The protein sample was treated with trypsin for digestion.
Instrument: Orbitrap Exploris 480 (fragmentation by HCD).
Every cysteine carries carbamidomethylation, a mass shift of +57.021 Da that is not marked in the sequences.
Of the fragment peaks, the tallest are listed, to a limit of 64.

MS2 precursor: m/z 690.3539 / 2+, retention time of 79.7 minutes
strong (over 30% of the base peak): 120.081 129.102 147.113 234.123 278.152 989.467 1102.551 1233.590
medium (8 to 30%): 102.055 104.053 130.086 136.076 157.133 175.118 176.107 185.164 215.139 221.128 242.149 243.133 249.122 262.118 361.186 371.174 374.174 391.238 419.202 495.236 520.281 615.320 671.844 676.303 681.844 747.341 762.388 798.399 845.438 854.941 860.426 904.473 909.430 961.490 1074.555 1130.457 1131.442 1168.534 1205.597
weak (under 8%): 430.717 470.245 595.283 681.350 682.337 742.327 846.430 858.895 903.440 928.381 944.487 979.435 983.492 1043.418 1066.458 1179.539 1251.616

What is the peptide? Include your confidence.
RFDQEALELMK 0.99

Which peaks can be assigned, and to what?
imm(E) (102.055); imm(M) (104.053); imm(F) (120.081); y1-18 (129.102); y1-17 (130.086); y1 (147.113); internal LE-28 (215.139); internal LE (243.133); y2 (278.152); b6^2 (374.174); y3 (391.238); b3 (419.202); b7^2 (430.717); b8^2 (495.236); y4 (520.281); b5 (676.303); precursor-18^2 (681.350); precursor-17^2 (681.844); b6 (747.341); b7 (860.426); b8 (989.467); a9 (1074.555); b9 (1102.551); a10 (1205.597); b10 (1233.590)

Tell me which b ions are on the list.
b3, b5, b6, b7, b8, b9 and b10.

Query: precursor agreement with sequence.
By calculation the m/z is 690.3530, which means an error of +1.3 ppm.